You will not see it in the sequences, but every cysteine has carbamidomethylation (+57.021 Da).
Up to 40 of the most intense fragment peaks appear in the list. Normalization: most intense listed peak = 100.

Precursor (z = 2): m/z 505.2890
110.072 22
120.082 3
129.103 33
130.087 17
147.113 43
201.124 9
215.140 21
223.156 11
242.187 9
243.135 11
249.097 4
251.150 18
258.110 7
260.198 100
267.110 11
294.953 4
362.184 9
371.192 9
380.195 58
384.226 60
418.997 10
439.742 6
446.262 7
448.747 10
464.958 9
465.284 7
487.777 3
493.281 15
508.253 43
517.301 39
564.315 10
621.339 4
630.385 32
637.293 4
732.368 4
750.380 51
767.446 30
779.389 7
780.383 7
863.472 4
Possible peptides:
* LEHIAADIK (secure)
Modifications: none
Monoisotopic mass: 1008.5604 Da
Explained intensity: 86%
Bonds covered: 7 of 8
Protein match: Protein FAM9A (FAM9A, Q8IZU1)
Residues the ladder does not order: A6-D7
Ions assigned:
110.072 22 immonium H
120.082 3 none
129.103 33 y1-H2O
130.087 17 y1-NH3
147.113 43 y1
201.124 9 none
215.140 21 a2
223.156 11 internal-HI-CO
242.187 9 y2-H2O
243.135 11 b2
249.097 4 internal-EH-H2O
251.150 18 internal-HI
258.110 7 internal-AAD
260.198 100 y2
267.110 11 internal-EH
294.953 4 none
362.184 9 b3-H2O
371.192 9 internal-IAAD
380.195 58 b3
384.226 60 y7(2+)
418.997 10 none
439.742 6 y8-H2O(2+)
446.262 7 y4
448.747 10 y8(2+)
464.958 9 none
465.284 7 a4
487.777 3 none
493.281 15 b4
508.253 43 none
517.301 39 y5
564.315 10 b5
621.339 4 none
630.385 32 y6
637.293 4 none
732.368 4 b7-H2O
750.380 51 b7
767.446 30 y7
779.389 7 none
780.383 7 none
863.472 4 b8

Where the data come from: Sample organism: Homo sapiens. enzyme=trypsin. Method used for fragmentation: HCD.